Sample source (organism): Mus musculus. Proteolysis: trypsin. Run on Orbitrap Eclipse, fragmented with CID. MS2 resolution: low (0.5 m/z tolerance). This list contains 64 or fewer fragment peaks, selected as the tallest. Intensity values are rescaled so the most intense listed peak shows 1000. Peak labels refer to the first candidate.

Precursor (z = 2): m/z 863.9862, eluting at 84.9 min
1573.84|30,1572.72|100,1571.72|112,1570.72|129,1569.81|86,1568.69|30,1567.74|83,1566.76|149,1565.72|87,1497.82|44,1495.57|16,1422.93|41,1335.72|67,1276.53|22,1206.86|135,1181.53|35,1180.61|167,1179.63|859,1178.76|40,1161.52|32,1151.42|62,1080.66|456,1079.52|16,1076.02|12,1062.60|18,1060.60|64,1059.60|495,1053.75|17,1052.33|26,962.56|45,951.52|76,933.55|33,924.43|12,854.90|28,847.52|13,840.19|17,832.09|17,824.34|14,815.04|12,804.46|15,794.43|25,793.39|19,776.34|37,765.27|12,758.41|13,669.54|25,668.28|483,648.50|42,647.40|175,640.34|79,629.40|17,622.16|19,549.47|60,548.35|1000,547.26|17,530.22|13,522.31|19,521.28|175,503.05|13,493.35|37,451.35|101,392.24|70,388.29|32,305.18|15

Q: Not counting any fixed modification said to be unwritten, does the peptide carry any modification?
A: Yes, list a TMTpro tag on the N-terminus and a TMTpro tag on K9.

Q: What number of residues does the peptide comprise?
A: Number of residues: 9.

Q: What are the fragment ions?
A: 392.24 b1, 451.35 y1, 493.35 a2, 521.28 b2, 522.31 b2 isotope, 548.35 y2, 549.47 y2 isotope, 629.40 y3-H2O, 640.34 a3, 647.40 y3, 648.50 y3 isotope, 668.28 b3, 776.34 y4, 854.90 prec-H2O++, 933.55 b5-H2O, 951.52 b5, 962.56 y5, 1059.60 y6, 1060.60 y6 isotope, 1080.66 b6, 1161.52 b7-H2O, 1179.63 b7, 1180.61 b7 isotope, 1206.86 y7, 1276.53 b8, 1335.72 y8

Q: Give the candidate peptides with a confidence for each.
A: (+304.21)-SEFPWEVPK(+304.21) (99%)